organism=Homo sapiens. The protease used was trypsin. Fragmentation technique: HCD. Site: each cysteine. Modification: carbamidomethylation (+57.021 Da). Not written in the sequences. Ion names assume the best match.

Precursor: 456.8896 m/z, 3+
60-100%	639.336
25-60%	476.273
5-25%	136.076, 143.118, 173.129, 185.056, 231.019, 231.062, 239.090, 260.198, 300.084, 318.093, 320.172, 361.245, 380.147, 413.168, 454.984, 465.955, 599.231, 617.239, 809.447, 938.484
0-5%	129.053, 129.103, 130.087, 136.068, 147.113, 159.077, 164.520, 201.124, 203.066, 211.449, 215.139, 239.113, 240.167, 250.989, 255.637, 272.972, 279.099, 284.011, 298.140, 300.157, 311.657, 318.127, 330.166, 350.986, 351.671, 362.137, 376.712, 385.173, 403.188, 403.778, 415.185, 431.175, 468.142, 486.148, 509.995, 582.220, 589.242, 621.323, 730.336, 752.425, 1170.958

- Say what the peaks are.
  y_1 +K: 147.113
y_2 +L: 260.198
y_3 +T: 361.245
y_4 +D: 476.273
y_5 +Y: 639.336
y_5 2+: 320.172
y_6 +I: 752.425
y_6 2+: 376.712
y_7 +G: 809.447
y_8 +E: 938.484
b_2 +DD: 231.062
b_3 +S: 318.093
b_4 +I: 431.175
b_6 +EG: 617.239
b_7 +I: 730.336
y_1-H2O: 129.103
y_1-NH3: 130.087
y_5-H2O: 621.323
y_5-NH3 2+: 311.657
b_3-H2O: 300.084
b_4-H2O: 413.168
b_6-H2O: 599.231
a_2: 203.066
internal SI-CO: 173.129
internal SI: 201.124
internal TL: 215.139
internal YD: 279.099
internal IEG: 300.157
internal SIE: 330.166
internal YDT-H2O: 362.137
internal YDT: 380.147
Y immonium: 136.076

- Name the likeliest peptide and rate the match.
  DDSIEGIYDTLK (confidence 99%)

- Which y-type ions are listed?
  y1, y2, y3, y4, y5, y6, y7 and y8.